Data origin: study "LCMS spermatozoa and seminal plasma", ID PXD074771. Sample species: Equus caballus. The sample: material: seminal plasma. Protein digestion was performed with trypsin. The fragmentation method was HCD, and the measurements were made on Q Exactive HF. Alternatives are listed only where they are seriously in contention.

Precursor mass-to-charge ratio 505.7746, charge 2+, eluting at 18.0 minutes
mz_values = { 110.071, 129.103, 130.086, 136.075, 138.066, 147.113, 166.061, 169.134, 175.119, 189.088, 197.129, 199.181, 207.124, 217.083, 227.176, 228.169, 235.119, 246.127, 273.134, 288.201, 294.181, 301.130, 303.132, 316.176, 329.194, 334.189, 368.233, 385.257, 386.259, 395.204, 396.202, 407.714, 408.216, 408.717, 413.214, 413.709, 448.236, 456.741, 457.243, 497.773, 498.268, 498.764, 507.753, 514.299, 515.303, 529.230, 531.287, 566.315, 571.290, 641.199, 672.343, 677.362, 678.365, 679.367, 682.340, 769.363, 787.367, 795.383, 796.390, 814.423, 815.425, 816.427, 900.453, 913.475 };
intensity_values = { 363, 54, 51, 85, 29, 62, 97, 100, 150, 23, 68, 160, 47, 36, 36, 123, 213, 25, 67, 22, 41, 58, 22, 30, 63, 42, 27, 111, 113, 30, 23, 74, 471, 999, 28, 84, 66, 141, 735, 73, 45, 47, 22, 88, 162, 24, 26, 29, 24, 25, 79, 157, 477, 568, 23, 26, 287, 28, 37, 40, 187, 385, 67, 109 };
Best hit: VPHYEPLR - firm
Modifications: none; Molecular formula: C47H71N13O12; Error: +0.1 ppm; Bond coverage: 6 of 7; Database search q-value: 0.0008; Residues the ladder does not order: V1-P2
Ion assignments: imm. H 110.07; y5 677.36; y1 175.12; y3 385.26; a2 169.13; y4 514.30; imm. Y 136.08; y6^2 407.71; b2 197.13; b3 334.19; y6 814.42; b3-18 316.18; y3-17 368.23; y2 288.20